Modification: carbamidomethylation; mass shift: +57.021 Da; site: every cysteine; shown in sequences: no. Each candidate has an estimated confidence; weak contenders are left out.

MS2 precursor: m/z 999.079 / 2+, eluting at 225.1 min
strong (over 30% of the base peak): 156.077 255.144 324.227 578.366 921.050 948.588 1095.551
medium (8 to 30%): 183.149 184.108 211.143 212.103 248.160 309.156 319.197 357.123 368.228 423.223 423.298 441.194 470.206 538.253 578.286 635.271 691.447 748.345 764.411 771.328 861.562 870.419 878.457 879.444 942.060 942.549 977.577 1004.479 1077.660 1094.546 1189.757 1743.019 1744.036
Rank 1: NPPIDDLIK[Carbamyl]SGILPILVH - 90%; else [Carbamyl]-NPPIDDLIKSGILPILVH - 10%
Localization is not certain.
Molecular formula: C92H153N23O26 | Calculated mass: 1996.1357 Da | Share of listed intensity explained: 61%
Marked peaks for the first candidate:
* 156.077 = y1
* 183.149 = int PI-CO
* 184.108 = a2
* 211.143 = int PI
* 212.103 = b2
* 255.144 = y2
* 309.156 = b3
* 324.227 = int ILP
* 368.228 = y3
* 423.223 = int PPID
* 423.298 = int PILV
* 538.253 = int PPIDD
* 578.366 = y5
* 635.271 = b6-NH3
* 691.447 = y6
* 748.345 = b7-NH3
* 861.562 = y8
* 878.457 = b8
* 942.060 = y17^2
* 948.588 = y9
* 1743.019 = b16

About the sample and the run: Sample species: Homo sapiens. Fragmentation: HCD.